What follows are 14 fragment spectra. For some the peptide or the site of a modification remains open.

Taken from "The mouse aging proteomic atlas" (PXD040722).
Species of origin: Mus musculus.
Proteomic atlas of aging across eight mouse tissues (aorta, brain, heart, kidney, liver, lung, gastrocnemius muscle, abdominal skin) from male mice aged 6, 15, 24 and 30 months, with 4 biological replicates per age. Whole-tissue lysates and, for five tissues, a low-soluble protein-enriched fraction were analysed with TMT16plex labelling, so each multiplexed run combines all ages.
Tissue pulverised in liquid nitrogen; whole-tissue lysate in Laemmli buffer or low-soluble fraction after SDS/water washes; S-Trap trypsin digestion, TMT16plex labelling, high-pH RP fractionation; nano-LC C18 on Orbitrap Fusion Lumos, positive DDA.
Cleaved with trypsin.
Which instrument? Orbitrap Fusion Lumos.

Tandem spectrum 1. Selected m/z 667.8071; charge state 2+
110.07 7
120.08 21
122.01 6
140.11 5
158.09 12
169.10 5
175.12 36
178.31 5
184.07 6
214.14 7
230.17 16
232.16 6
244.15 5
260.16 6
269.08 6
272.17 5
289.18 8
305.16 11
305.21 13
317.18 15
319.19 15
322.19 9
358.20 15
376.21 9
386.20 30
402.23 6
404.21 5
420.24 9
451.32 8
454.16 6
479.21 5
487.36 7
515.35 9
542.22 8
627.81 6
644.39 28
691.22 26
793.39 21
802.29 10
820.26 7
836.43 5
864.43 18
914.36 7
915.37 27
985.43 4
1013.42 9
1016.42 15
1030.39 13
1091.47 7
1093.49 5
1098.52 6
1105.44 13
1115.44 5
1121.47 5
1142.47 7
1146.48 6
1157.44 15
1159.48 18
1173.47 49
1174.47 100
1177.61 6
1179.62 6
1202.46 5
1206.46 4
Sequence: [+304.2071]-PLEC[+45.9877]AC[+45.9877]FR - 0.80; else anything else - 0.20
Fragment ions: 120.08 [immonium F], 158.09 [y1-NH3], 175.12 [y1], 305.16 [y2-NH3], 305.21 [intact tag], 322.19 [y2], 454.16 [y3-NH3], 487.36 [a2], 515.35 [b2], 542.22 [y4], 644.39 [b3], 691.22 [y5], 793.39 [b4], 820.26 [y6], 836.43 [a5], 864.43 [b5], 985.43 [a6], 1013.42 [b6], 1142.47 [b7-H2O]

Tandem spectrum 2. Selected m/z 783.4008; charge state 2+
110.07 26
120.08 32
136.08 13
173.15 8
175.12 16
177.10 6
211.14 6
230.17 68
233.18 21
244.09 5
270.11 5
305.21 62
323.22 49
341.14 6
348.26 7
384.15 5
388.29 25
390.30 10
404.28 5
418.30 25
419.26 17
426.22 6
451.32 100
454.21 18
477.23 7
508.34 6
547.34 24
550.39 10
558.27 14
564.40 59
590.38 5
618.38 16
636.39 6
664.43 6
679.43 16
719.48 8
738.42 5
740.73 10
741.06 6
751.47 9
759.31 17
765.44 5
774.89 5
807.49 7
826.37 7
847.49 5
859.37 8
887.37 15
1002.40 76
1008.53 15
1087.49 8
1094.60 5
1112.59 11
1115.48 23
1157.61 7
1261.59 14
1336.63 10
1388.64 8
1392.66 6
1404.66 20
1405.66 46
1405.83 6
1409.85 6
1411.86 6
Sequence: [+304.2071]-C[+45.9877]SW[+31.9898]QDLK[+304.2071] - 0.40; else anything else - 0.60
Fragment ions: 305.21 [intact tag], 426.22 [a1], 451.32 [y1], 454.21 [b1], 564.40 [y2], 679.43 [y3], 759.31 [b3], 774.89 [precursor-NH3^2], 807.49 [y4], 859.37 [a4], 887.37 [b4], 1002.40 [b5], 1008.53 [y5-NH3], 1087.49 [a6], 1112.59 [y6], 1115.48 [b6]

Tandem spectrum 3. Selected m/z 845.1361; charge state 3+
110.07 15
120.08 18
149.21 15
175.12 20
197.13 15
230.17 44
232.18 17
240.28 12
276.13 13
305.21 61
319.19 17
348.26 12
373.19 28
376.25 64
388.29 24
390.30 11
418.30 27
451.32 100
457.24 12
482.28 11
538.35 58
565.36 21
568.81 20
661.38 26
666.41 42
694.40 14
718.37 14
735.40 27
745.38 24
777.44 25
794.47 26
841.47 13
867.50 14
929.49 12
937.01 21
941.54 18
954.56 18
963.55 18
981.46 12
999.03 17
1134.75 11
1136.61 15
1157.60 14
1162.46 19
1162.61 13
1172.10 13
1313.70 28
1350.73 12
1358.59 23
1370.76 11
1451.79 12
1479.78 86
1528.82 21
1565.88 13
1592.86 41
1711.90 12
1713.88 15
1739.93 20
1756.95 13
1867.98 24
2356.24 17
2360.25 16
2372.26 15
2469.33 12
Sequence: [TMTpro]-LQDREW[Trp->Kynurenin]LTELFQQSK[TMTpro] - 0.90
Molecular formula: C101[13C]14H183N25[15N]4O34; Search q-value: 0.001; Residues whose order the peaks leave open: Q2-D3, R4-W6, L7-T8
Fragment ions: 120.08 [immonium F], 276.13 [internal FQ], 305.21 [intact tag], 390.30 [a1], 418.30 [b1], 451.32 [y1], 538.35 [y2], 568.81 [b6^2], 661.38 [b3], 666.41 [y3], 777.44 [y4-NH3], 794.47 [y4], 929.49 [b5-NH3], 937.01 [y12^2], 941.54 [y5], 1136.61 [b6], 1350.73 [b8], 1451.79 [a9], 1479.78 [b9], 1592.86 [b10], 1739.93 [b11], 1867.98 [b12]

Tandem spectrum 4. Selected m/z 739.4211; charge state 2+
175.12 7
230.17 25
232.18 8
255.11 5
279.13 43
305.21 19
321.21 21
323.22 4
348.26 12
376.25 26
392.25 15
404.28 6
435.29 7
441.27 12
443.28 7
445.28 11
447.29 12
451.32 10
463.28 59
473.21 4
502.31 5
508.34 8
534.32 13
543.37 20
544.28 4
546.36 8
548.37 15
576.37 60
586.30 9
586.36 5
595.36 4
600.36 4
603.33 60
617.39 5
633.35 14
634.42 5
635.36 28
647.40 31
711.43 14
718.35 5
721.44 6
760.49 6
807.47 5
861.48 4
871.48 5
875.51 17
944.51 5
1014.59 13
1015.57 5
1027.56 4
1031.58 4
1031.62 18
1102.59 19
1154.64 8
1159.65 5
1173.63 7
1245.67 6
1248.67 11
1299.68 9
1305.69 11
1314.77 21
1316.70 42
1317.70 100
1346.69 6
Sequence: [TMTpro]-ASALIDRPAPY - 0.99
Molecular formula: C61[13C]7H109N15[15N]2O19; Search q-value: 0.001; Residues whose order the peaks leave open: P8-A9, P10-Y11
Fragment ions: 279.13 [y2], 305.21 [intact tag], 348.26 [a1], 376.25 [b1], 435.29 [a2], 463.28 [b2], 534.32 [b3], 586.30 [y5-NH3], 600.36 [b9^2], 603.33 [y5], 647.40 [b4], 718.35 [y6], 760.49 [b5], 875.51 [b6], 944.51 [y8], 1014.59 [b7-NH3], 1031.62 [b7], 1102.59 [y10]

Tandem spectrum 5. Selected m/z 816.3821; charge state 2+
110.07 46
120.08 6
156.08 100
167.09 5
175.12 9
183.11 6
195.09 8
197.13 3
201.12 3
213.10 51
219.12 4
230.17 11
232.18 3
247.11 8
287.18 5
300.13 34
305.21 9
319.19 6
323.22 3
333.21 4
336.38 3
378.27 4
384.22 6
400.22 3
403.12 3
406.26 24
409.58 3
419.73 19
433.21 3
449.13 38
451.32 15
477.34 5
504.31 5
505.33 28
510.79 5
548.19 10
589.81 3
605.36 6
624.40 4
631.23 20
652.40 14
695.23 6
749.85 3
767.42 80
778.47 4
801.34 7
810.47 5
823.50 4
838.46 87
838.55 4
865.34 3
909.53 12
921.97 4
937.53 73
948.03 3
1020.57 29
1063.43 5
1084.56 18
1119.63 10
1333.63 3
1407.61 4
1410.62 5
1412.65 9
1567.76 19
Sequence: [+304.2071]-TVFDAVM[+15.9949]VC[+45.9877]SGH - 0.90
Fragment ions: 110.07 [immonium H], 120.08 [immonium F], 156.08 [y1], 195.09 [y2-H2O], 213.10 [y2], 219.12 [internal VM[+15.9949]-CO], 247.11 [internal VM[+15.9949]], 300.13 [y3], 305.21 [intact tag], 378.27 [a1], 406.26 [b1], 433.21 [internal VFDA], 449.13 [y4], 477.34 [a2], 505.33 [b2], 548.19 [y5], 624.40 [a3], 631.23 [y6-CH4SO], 652.40 [b3], 695.23 [y6], 767.42 [b4], 801.34 [y8-CH4SO], 810.47 [a5], 838.46 [b5], 865.34 [y8], 909.53 [a6], 937.53 [b6], 1020.57 [b7-CH4SO], 1063.43 [y10-CH4SO], 1084.56 [b7], 1119.63 [b8-CH4SO]

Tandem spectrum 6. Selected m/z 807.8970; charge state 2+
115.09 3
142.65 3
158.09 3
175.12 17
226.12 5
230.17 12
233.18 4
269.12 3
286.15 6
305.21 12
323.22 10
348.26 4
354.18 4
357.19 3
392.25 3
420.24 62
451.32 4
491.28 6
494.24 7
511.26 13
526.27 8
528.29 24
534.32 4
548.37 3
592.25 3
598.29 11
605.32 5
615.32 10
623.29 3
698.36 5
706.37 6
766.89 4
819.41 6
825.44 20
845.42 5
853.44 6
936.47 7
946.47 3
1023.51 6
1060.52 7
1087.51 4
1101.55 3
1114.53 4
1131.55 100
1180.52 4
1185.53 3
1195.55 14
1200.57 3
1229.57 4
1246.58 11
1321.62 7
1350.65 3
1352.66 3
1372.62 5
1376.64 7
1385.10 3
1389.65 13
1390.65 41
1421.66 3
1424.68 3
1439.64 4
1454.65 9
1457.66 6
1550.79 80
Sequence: [TMTpro]-N[Deamidated]ANTFM[Oxidation]SPQQR - 0.99
Molecular formula: C61[13C]7H108N18[15N]2O23S; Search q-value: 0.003; Residues whose order the peaks leave open: P8-Q10
Fragment ions: 158.09 [y1-NH3], 175.12 [y1], 286.15 [y2-NH3], 305.21 [intact tag], 354.18 [internal PQQ], 392.25 [a1], 420.24 [b1], 491.28 [b2], 511.26 [y4-NH3], 528.29 [y4], 598.29 [y5-NH3], 605.32 [b3], 615.32 [y5], 698.36 [y6-CH4SO], 706.37 [b4], 825.44 [a5], 845.42 [y7-CH4SO], 853.44 [b5], 936.47 [b6-CH4SO], 946.47 [y8-CH4SO], 1023.51 [b7-CH4SO], 1060.52 [y9-CH4SO], 1087.51 [b7], 1131.55 [y10-CH4SO], 1195.55 [y10]

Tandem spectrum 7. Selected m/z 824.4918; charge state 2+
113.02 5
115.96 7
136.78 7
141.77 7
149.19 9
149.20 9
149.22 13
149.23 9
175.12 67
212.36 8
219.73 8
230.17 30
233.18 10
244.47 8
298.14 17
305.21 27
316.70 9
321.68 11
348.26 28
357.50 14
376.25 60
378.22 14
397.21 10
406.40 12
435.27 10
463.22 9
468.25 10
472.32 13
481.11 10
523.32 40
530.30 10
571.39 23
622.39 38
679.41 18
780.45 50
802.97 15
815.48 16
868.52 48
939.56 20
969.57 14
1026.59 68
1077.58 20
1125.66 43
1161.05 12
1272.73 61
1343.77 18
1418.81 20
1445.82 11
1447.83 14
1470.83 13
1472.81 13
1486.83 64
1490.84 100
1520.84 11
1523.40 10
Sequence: [TMTpro]-AFVGTPAEVALIR - 0.99
Molecular formula: C70[13C]7H127N17[15N]2O20; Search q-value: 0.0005; Residues whose order the peaks leave open: P6-E8, A10-I12
Fragment ions: 175.12 [y1], 298.14 [internal PAE], 305.21 [intact tag], 348.26 [a1], 376.25 [b1], 397.21 [internal PAEV], 468.25 [internal PAEVA], 472.32 [y4], 523.32 [b2], 571.39 [y5], 622.39 [b3], 679.41 [b4], 780.45 [b5], 815.48 [precursor-H2O^2], 868.52 [y8], 969.57 [y9], 1026.59 [y10], 1077.58 [b8], 1125.66 [y11], 1272.73 [y12]

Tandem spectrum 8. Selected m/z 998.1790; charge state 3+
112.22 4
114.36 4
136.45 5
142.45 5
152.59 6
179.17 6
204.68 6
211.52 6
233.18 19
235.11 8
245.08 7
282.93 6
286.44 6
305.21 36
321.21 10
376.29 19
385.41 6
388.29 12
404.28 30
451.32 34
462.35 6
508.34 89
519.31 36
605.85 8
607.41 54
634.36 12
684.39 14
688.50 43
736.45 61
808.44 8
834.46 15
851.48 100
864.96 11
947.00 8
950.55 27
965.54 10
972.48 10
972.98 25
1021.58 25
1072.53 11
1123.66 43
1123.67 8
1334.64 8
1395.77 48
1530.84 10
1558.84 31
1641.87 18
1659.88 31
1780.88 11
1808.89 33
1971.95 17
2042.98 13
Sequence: [+304.2071]-VDK[+304.2071]GDSGQYTC[+45.9877]YAVN[+0.9840]EVGK[+304.2071] - 0.90
Fragment ions: 235.11 [internal YA], 245.08 [internal N[+0.9840]E], 305.21 [intact tag], 376.29 [a1], 404.28 [b1], 451.32 [y1], 508.34 [y2], 519.31 [b2], 605.85 [b6^2], 607.41 [y3], 634.36 [b7^2], 736.45 [y4], 834.46 [y5-NH3], 851.48 [y5], 950.55 [y6], 1021.58 [y7], 1123.66 [b5], 1395.77 [b8], 1530.84 [a9], 1558.84 [b9], 1641.87 [b10-H2O], 1659.88 [b10], 1780.88 [a11], 1808.89 [b11], 1971.95 [b12], 2042.98 [b13]

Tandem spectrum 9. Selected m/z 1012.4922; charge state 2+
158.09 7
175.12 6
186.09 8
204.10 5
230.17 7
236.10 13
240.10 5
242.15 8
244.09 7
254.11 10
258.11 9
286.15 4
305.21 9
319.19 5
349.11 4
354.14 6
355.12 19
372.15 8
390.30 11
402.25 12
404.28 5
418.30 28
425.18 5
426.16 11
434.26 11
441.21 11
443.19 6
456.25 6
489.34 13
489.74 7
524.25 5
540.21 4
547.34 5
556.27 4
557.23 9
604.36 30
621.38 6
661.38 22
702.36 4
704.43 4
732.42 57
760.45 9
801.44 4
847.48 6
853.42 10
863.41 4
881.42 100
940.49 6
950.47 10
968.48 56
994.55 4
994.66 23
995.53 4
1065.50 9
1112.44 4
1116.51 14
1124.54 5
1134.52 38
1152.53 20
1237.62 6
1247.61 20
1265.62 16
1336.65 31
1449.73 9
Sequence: [+304.2071]-IADQC[+45.9877]PSSLAIQENAN - 0.90
Fragment ions: 186.09 [y2-H2O], 204.10 [y2], 240.10 [internal QE-H2O], 242.15 [internal IQ], 244.09 [internal DQ], 258.11 [internal QE], 305.21 [intact tag], 354.14 [internal QEN-H2O], 372.15 [internal QEN], 390.30 [a1], 418.30 [b1], 443.19 [internal QENA], 456.25 [internal PSSLA], 489.34 [b2], 557.23 [y5-H2O], 604.36 [b3], 704.43 [a4], 732.42 [b4], 853.42 [a5], 863.41 [b5-H2O], 881.42 [b5], 1065.50 [b7], 1124.54 [a8], 1134.52 [b8-H2O], 1152.53 [b8], 1237.62 [a9], 1247.61 [b9-H2O], 1265.62 [b9], 1336.65 [b10], 1449.73 [b11]

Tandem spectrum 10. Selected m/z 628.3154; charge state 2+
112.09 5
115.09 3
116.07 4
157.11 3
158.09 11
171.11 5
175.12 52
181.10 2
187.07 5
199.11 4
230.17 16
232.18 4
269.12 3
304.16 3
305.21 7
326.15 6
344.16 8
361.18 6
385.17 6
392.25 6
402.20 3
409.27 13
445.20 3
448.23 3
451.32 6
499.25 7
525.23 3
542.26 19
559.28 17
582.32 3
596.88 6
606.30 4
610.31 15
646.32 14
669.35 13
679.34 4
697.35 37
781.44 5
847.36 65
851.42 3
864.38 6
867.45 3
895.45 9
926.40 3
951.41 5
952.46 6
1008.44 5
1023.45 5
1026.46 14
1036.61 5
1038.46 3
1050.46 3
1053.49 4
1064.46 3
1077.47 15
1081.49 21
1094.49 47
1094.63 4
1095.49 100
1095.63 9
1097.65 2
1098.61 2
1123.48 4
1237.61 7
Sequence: [TMTpro]-SW[Dioxidation]SPTGER - 0.90
Molecular formula: C47[13C]7H83N13[15N]2O19; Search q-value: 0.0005; Residues whose order the peaks leave open: P4-T5
Fragment ions: 112.09 [immonium R-NH3], 157.11 [y1-H2O], 158.09 [y1-NH3], 171.11 [internal PT-CO], 175.12 [y1], 181.10 [internal PT-H2O], 187.07 [internal GE], 199.11 [internal PT], 304.16 [y2], 305.21 [intact tag], 344.16 [y3-NH3], 361.18 [y3], 385.17 [internal PTGE], 392.25 [b1], 445.20 [y4-NH3], 542.26 [y5-NH3], 559.28 [y5], 582.32 [a2], 610.31 [b2], 646.32 [y6], 669.35 [a3], 679.34 [b3-H2O], 697.35 [b3], 847.36 [y7-NH3], 864.38 [y7], 867.45 [a5], 895.45 [b5], 952.46 [b6]

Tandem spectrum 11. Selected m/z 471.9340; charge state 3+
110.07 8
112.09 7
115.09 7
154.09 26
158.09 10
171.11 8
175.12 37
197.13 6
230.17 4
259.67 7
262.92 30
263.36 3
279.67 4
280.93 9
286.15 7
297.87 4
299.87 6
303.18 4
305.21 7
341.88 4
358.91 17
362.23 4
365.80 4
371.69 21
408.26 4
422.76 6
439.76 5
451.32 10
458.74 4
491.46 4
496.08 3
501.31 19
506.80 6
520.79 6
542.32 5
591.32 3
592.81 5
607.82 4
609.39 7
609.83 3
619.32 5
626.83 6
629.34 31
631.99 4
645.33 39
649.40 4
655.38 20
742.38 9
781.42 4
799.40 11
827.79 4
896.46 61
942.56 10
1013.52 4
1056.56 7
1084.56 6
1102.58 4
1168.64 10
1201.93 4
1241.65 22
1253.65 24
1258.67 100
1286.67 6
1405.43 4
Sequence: [TMTpro]-GRPGPP[Oxidation]GTAGAR - 0.70; else anything else - 0.30
Fragment ions: 112.09 [immonium R-NH3], 158.09 [y1-NH3], 175.12 [y1], 259.67 [b2^2], 286.15 [y3-NH3], 303.18 [y3], 305.21 [intact tag], 362.23 [b1], 371.69 [y8^2], 501.31 [b2-NH3], 520.79 [b8^2], 645.33 [y7], 655.38 [b4-NH3], 742.38 [y8], 799.40 [y9], 896.46 [y10], 1168.64 [b10]

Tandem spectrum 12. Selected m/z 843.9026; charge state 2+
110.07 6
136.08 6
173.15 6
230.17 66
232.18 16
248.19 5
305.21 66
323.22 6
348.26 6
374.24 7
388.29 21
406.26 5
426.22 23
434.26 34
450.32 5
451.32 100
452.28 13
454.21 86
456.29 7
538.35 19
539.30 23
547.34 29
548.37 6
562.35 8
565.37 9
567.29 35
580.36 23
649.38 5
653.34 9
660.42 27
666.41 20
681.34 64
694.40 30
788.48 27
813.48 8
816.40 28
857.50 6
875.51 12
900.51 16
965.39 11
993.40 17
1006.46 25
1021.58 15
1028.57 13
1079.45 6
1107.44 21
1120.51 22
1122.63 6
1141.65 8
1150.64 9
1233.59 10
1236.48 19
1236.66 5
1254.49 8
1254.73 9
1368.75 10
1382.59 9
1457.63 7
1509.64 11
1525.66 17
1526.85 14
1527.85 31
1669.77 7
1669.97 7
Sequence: [+304.2071]-C[+45.9877]INYC[+45.9877]NEK[+304.2071] - 0.80; else anything else - 0.20
Fragment ions: 136.08 [immonium Y], 305.21 [intact tag], 426.22 [a1], 451.32 [y1], 454.21 [b1], 539.30 [a2], 562.35 [y2-H2O], 567.29 [b2], 580.36 [y2], 653.34 [a3], 681.34 [b3], 694.40 [y3], 993.40 [b5], 1006.46 [y5], 1079.45 [a6], 1107.44 [b6], 1120.51 [y6], 1233.59 [y7], 1236.48 [b7]

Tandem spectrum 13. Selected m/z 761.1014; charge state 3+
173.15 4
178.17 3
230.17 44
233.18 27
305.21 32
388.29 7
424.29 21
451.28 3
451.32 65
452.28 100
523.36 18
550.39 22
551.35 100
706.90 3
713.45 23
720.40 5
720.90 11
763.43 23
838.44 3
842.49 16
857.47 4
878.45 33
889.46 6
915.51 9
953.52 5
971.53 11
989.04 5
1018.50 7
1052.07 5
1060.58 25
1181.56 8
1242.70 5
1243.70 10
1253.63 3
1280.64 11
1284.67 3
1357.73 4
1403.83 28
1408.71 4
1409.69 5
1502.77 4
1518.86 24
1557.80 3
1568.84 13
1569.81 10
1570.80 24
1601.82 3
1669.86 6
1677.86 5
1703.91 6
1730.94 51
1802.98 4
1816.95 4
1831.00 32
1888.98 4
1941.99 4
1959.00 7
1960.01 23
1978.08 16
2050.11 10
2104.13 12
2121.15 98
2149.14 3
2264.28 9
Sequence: [TMTpro]-FVPDDK[TMTpro]EEYVK[TMTpro] - 0.99
Molecular formula: C87[13C]21H168N16[15N]6O30; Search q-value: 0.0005; Residues whose order the peaks leave open: P3-D4
Fragment ions: 305.21 [intact tag], 424.29 [a1], 451.32 [y1], 452.28 [b1], 523.36 [a2], 550.39 [y2], 551.35 [b2], 713.45 [y3], 720.40 [b7^2], 763.43 [b4], 842.49 [y4], 878.45 [b5], 889.46 [internal PDDK[TMTpro]E], 915.51 [y10^2], 953.52 [y5-H2O], 971.53 [y5], 1018.50 [internal PDDK[TMTpro]EE], 1403.83 [y6], 1518.86 [y7], 1568.84 [b8], 1730.94 [y9]

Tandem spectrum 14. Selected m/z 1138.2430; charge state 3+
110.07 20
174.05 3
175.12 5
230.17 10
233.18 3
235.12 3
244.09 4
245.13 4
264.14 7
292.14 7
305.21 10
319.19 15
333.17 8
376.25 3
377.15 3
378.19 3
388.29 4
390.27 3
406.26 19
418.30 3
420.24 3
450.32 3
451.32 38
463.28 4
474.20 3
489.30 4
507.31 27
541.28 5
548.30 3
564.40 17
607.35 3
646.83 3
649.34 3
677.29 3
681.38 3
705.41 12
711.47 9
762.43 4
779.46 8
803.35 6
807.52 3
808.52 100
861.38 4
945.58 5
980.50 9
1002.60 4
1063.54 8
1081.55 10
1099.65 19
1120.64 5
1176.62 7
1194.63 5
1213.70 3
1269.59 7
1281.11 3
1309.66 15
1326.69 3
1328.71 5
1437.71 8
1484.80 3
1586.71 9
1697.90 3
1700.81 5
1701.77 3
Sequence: [+304.2071]-TTPTGW[+31.9898]TLDQC[+45.9877]IQTGVDNPGHPFIK[+304.2071] - 0.40; else anything else - 0.60
Fragment ions: 110.07 [immonium H], 235.12 [internal HP], 244.09 [internal DQ], 245.13 [internal PF], 292.14 [internal PGH], 305.21 [intact tag], 377.15 [internal TGW[+31.9898]], 406.26 [b1], 451.32 [y1], 474.20 [internal PTGW[+31.9898]], 489.30 [b2-H2O], 507.31 [b2], 564.40 [y2], 607.35 [y8^2], 649.34 [internal PGHPFI], 705.41 [b4], 711.47 [y3], 762.43 [b5], 808.52 [y4], 945.58 [y5], 980.50 [b6], 1002.60 [y6], 1063.54 [b7-H2O], 1081.55 [b7], 1099.65 [y7], 1176.62 [b8-H2O], 1194.63 [b8], 1213.70 [y8], 1309.66 [b9], 1437.71 [b10], 1484.80 [y11], 1586.71 [b11]